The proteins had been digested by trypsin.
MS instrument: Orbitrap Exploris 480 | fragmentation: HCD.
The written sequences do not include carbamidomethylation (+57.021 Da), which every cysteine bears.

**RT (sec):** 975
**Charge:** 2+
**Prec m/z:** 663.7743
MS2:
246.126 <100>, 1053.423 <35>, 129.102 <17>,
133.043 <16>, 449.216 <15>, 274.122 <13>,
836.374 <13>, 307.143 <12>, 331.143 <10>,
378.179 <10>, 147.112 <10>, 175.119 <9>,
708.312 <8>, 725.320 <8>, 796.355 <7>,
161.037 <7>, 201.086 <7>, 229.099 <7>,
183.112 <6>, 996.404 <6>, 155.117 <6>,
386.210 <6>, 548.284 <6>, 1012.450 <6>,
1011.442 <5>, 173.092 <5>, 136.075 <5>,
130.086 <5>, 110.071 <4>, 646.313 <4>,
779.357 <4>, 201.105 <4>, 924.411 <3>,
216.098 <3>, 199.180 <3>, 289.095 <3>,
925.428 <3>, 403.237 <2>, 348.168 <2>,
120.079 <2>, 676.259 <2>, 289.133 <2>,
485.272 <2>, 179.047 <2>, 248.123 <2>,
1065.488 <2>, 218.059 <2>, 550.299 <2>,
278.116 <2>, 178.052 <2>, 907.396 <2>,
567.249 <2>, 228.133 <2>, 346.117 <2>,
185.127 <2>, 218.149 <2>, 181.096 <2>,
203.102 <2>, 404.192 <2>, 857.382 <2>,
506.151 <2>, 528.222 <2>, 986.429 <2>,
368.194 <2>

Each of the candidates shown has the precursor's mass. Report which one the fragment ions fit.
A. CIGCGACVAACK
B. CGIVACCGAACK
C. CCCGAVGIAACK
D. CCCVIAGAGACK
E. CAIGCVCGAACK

A, which is CIGCGACVAACK.

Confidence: almost certain
Matched peaks: {"129.102": "y1-18", "130.086": "y1-17", "133.043": "a1", "147.112": "y1", "218.059": "int(GC)", "246.126": "a2", "274.122": "b2", "289.095": "int(CGA)", "289.133": "y2-18", "307.143": "y2", "331.143": "b3", "346.117": "int(GCGA)", "378.179": "y3", "449.216": "y4", "548.284": "y5", "708.312": "y6", "779.357": "y7", "836.374": "y8", "996.404": "y9", "1053.423": "y10"}